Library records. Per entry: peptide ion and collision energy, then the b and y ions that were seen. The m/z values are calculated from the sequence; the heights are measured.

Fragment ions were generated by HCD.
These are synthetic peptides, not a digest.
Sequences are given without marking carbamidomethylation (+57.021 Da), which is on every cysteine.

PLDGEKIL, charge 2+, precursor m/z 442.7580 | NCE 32
132.102	47	y1
211.144	70	b2
245.186	29	y2
320.669	7	b6 2+
326.171	66	b3
373.281	32	y3
377.211	34	b7 2+
383.193	22	b4
502.324	3	y4
512.235	86	b5
559.345	22	y5
640.330	100	b6
674.372	60	y6
753.414	14	b7
787.456	55	y7

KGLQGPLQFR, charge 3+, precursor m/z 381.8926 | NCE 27
175.119	14	y1
186.124	1	b2
214.137	7	b4 2+
242.648	4	b5 2+
291.174	5	b6 2+
299.208	6	b3
322.187	40	y2
330.695	18	y5 2+
359.206	3	y6 2+
427.266	4	b4
450.246	100	y3
484.288	88	b5
563.330	52	y4
581.341	5	b6
660.383	14	y5
694.425	9	b7
717.404	9	y6

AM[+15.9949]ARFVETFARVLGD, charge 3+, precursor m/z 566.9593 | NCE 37
134.045	52	y1
191.066	36	y2
219.080	8	b2
223.613	5	b4 2+
297.147	5	b5 2+
304.150	5	y3
346.681	5	b6 2+
411.202	8	b7 2+
446.218	27	b4
504.261	6	y9 2+
559.320	19	y5
593.286	33	b5
630.357	100	y6
648.830	30	b11 2+
692.355	33	b6
698.364	8	b12 2+
705.380	5	y12 2+
740.899	51	y13 2+
777.425	79	y7
783.417	5	b14 2+
814.417	13	y14 2+
821.397	38	b7
878.473	75	y8
922.445	16	b8
1007.516	25	y9

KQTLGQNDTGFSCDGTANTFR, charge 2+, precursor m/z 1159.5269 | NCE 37
175.119	21	y1
257.161	14	b2
322.187	14	y2
358.208	9	b3
423.235	9	y3
471.293	6	b4
528.314	4	b5
537.278	8	y4
608.315	12	y5
656.373	3	b6
709.363	4	y6
766.384	100	y7
770.416	2	b7
881.411	11	y8
885.442	6	b8
1041.442	10	y9
1128.474	22	y10
1275.542	7	y11
1332.564	17	y12
1433.611	22	y13
1548.638	6	y14
1552.670	1	b14
1662.681	6	y15
1790.740	2	y16
1847.761	7	y17
1960.845	1	y18

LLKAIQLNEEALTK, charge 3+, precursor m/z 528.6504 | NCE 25
147.113	10	y1
227.175	31	b2
248.160	21	y2
270.199	1	b5 2+
334.229	48	b6 2+
345.687	2	y6 2+
355.270	3	b3
361.245	10	y3
390.771	10	b7 2+
402.709	13	y7 2+
426.307	13	b4
432.282	25	y4
447.792	7	b8 2+
459.251	11	y8 2+
512.313	8	b9 2+
523.280	3	y9 2+
539.392	23	b5
561.324	40	y5
576.835	2	b10 2+
579.822	1	y10 2+
612.353	1	b11 2+
667.450	79	b6
679.388	92	y12 2+
690.367	71	y6
719.419	4	b13 2+
735.930	44	y13 2+
780.534	19	b7
804.410	100	y7
894.577	4	b8
917.494	46	y8
1045.552	3	y9
1158.636	1	y10
1223.699	3	b11
1229.674	2	y11

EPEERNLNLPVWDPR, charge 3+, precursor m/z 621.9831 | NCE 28
175.119	4	y1
272.172	62	y2
287.143	1	y4 2+
385.203	41	y6 2+
387.199	4	y3
441.745	3	y7 2+
491.733	4	b8 2+
548.275	3	b9 2+
573.278	34	y4
596.801	1	b10 2+
646.336	1	b11 2+
672.346	18	y5
754.902	1	y12 2+
769.399	100	y6
819.423	3	y13 2+
868.416	2	b7
882.483	4	y7
982.459	5	b8
996.526	3	y8
1095.543	8	b9

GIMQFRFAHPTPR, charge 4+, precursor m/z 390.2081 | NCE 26
171.113	10	b2
175.119	5	y1
235.640	27	y4 2+
272.172	10	y2
304.169	4	y5 2+
373.219	6	y3
376.874	1	y9 3+
419.560	8	y10 3+
463.240	100	y11 3+
470.272	65	y4
491.272	2	y8 2+
564.807	17	y9 2+
607.331	2	y5
628.836	16	y10 2+

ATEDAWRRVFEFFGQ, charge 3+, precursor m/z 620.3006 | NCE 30
147.076	61	y1
173.092	7	b2
204.098	54	y2
351.166	5	y3
493.744	2	b8 2+
543.278	2	b9 2+
616.812	3	b10 2+
681.333	45	b11 2+
721.870	3	y11 2+
754.868	77	b12 2+
779.383	6	y12 2+
828.402	75	b13 2+
843.905	26	y13 2+
856.913	100	b14 2+
894.429	5	y14 2+

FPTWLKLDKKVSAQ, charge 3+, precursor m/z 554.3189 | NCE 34
147.076	89	y1
218.114	21	y2
245.128	27	b2
305.146	11	y3
330.706	6	y6 2+
346.176	7	b3
388.219	4	y7 2+
404.214	5	y4
444.761	8	y8 2+
508.809	21	y9 2+
532.309	15	y5
565.351	30	y10 2+
629.371	9	b10 2+
645.340	3	b5
658.390	59	y11 2+
660.404	23	y6
678.906	2	b11 2+
708.914	100	y12 2+
722.422	2	b12 2+
757.440	66	y13 2+
757.940	49	b13 2+
773.434	1	b6
775.431	26	y7
886.519	1	b7
888.515	28	y8
1001.545	2	b8
1016.610	22	y9
1129.694	10	y10
1315.773	2	y11

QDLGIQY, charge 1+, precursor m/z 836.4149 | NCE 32
182.081	9	y1
244.093	67	b2
310.140	45	y2
357.177	54	b3
414.198	100	b4
527.282	32	b5
655.341	13	b6

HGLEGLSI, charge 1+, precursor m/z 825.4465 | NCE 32
195.088	71	b2
219.134	9	y2
308.172	56	b3
437.214	76	b4
494.236	43	b5
518.282	3	y5
607.320	100	b6
631.366	6	y6
688.388	4	y7
694.352	48	b7